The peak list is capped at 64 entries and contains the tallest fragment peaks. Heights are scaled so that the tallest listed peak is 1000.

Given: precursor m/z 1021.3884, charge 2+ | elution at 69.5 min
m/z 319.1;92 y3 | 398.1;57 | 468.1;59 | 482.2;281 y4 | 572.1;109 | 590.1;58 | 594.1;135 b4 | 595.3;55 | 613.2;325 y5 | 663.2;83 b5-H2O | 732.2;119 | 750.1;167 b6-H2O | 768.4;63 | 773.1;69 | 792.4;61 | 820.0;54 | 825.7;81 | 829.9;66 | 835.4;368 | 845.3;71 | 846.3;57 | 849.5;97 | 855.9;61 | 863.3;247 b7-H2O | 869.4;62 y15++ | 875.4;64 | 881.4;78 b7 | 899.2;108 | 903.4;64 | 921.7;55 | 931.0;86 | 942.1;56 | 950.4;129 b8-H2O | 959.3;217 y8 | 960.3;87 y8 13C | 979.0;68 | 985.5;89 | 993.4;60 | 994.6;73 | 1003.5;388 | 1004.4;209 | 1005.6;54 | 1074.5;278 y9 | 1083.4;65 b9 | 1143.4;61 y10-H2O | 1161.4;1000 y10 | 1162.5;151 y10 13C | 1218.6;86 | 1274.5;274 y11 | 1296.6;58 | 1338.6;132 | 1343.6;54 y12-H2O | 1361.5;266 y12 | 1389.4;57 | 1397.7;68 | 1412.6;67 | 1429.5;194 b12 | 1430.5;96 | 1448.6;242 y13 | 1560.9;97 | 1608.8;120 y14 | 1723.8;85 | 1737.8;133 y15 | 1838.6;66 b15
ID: (+57.02)-SC(+57.02)EC(+57.02)SSLSDSC(+57.02)VMYDGK (0.85)
Monoisotopic mass: 2040.7533 Da
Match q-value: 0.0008
Protein: Tetraspanin (TSPAN8, A0A8C0S7T2)
Position in protein: 171-187
Order not shown by the fragments: S1-C2, S10-V12, G16-K17

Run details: organism=Canis lupus familiaris. Recorded for this sample: strain: MDCK; material: extracellular vesicles from conditioned medium; medium: MEM with 5% exosome-depleted FBS; extract: ultracentrifugation pellet, tryptic digest. Digestion was done with trypsin. The peptides were measured on LTQ Orbitrap Elite. Fragment m/z values are accurate only to about 0.5.